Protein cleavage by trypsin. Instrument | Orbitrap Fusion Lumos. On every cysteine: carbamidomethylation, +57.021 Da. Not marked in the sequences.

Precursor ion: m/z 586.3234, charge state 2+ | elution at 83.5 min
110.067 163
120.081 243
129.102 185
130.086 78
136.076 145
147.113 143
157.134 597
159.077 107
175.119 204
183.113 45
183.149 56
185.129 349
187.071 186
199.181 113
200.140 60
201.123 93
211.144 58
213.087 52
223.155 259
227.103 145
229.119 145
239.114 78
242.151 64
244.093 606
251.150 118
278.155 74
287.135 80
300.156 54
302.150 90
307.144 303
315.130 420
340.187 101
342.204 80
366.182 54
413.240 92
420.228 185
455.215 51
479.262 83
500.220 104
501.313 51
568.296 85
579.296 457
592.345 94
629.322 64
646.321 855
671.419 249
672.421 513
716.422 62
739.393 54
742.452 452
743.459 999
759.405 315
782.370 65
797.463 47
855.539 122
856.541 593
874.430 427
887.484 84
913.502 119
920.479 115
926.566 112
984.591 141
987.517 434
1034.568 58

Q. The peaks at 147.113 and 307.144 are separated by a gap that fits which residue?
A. The separation is 160.031, consistent with cysteine (C) with carbamidomethylation at residue mass 160.031.

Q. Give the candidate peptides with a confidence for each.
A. AIIDLPEICK (99%)

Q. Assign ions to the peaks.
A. {"y5+": 646.321, "a2+": 157.134, "y8+": 987.517, "y7+": 874.430, "b2+": 185.129, "y6+": 759.405, "y2+": 307.144, "y1-H2O+": 129.102, "y3+": 420.228, "y1+": 147.113, "PEIC internal": 500.220, "LPE internal": 340.187, "b4+": 413.240, "IID internal": 342.204, "y1-NH3+": 130.086, "DLPE internal": 455.215}

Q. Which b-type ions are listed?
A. b2 and b4.

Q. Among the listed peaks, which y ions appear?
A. y1, y2, y3, y5, y6, y7 and y8.

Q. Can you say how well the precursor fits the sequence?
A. By calculation the m/z is 586.3232, which means an error of +0.3 ppm.

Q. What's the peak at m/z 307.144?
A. For m/z 307.144, the assignment is y2+: the last 2 residues (CK), charge 1+.